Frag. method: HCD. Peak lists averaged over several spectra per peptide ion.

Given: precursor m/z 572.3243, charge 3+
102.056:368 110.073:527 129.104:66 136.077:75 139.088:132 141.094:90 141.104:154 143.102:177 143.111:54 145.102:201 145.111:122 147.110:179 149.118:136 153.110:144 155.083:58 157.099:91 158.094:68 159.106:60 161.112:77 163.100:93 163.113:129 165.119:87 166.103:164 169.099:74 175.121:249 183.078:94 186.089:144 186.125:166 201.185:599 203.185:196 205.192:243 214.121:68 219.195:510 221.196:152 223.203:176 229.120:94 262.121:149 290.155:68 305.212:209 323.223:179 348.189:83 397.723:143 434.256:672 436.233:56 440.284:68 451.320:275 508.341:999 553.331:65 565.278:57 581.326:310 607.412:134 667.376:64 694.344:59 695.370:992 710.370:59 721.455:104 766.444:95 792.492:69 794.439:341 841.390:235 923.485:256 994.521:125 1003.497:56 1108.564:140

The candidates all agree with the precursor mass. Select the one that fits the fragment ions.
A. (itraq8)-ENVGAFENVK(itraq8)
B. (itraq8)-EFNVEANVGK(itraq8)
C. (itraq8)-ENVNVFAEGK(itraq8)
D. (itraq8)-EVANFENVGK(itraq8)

B - (itraq8)-EFNVEANVGK(itraq8). Matched b and y fragment ions: 2 for A, 12 for B, 3 for C and 7 for D.

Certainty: 0.99
Annotated peaks: 102.06 [imm(E)] | 305.21 [intact tag] | 434.26 [b1] | 451.32 [y1] | 508.34 [y2] | 553.33 [a2] | 581.33 [b2] | 607.41 [y3] | 667.38 [a3] | 695.37 [b3] | 721.46 [y4] | 766.44 [a4] | 792.49 [y5] | 794.44 [b4] | 923.49 [b5] | 994.52 [b6] | 1108.56 [b7]